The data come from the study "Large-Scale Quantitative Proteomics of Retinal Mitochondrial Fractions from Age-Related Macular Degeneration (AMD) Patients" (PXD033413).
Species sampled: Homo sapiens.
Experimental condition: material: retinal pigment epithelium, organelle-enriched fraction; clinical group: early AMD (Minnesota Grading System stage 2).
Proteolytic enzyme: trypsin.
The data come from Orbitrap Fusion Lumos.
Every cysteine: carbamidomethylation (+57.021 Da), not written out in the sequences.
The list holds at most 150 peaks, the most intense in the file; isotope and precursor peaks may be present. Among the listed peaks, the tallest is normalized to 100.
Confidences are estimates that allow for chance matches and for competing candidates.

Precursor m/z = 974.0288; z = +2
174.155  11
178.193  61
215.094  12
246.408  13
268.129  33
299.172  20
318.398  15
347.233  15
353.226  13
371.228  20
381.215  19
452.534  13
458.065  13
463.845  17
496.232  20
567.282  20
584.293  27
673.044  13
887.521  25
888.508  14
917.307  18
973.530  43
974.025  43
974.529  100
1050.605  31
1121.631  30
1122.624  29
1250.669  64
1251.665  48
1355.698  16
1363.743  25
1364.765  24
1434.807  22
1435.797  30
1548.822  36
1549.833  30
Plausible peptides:
- PTSINAIEAYSGANGILKK [fairly confident]
Theoretical neutral mass: 1946.0473 Da; Matched intensity: 48%; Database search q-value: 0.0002; Source protein: 3-hydroxyisobutyrate dehydrogenase, mitochondrial (HIBADH, P31937); Residues: 104-122; Organism: Homo sapiens; Termini: one end was not made by the enzyme; Order not shown by the fragments: P1-I4, S11-K19
Peak assignments: 268.129 [b3-H2O], 381.215 [b4-H2O], 496.232 [b5-NH3], 567.282 [b6-NH3], 584.293 [b6], 887.521 [y9], 974.025 [precursor^2], 1050.605 [y10], 1121.631 [y11], 1250.669 [y12], 1251.665 [y12 isotope], 1363.743 [y13], 1434.807 [y14], 1548.822 [y15], 1549.833 [y15 isotope]